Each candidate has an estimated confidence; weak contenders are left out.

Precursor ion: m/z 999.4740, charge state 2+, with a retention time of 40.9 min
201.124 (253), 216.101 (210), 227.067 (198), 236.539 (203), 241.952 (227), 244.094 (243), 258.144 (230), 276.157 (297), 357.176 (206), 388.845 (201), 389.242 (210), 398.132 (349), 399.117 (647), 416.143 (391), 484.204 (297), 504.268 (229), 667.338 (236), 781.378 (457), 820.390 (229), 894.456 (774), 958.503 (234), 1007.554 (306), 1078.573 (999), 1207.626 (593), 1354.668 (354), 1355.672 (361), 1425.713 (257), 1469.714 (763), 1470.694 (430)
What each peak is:
276.157  y(2) +EK
389.242  y(3) +I
504.268  y(4) +D
667.338  y(5) +Y
781.378  y(6) +N
894.456  y(7) +L
1007.554  y(8) +L
1078.573  y(9) +A
1207.626  y(10) +E
1354.668  y(11) +F
1469.714  y(12) +D
244.094  b(2) +QD
416.143  b(4) +GD
258.144  y(2)-H2O
227.067  b(2)-NH3
398.132  b(4)-H2O
399.117  b(4)-NH3
216.101  a(2)
1355.672  y(11) isotope
Match: QDGDIDFEALLNYDIEK
Reliability: 99%
PTMs: none; Theoretical neutral mass: 1996.9266 Da; Bond coverage: 13 of 16; Precursor neutral mass: 1996.933 Da; Residues whose order the peaks leave open: Q1-D2, G3-D4, E16-K17

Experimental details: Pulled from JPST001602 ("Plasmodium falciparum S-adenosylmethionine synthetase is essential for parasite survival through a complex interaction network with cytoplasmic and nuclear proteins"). The sample: organism: Plasmodium falciparum; strain: NF54; extract: streptavidin pull-down of biotinylated proteins; method: nanoLC-MS/MS Orbitrap Exploris 480 DDA positive mode. Enzymatic digestion was performed using trypsin. The fragments were produced by HCD.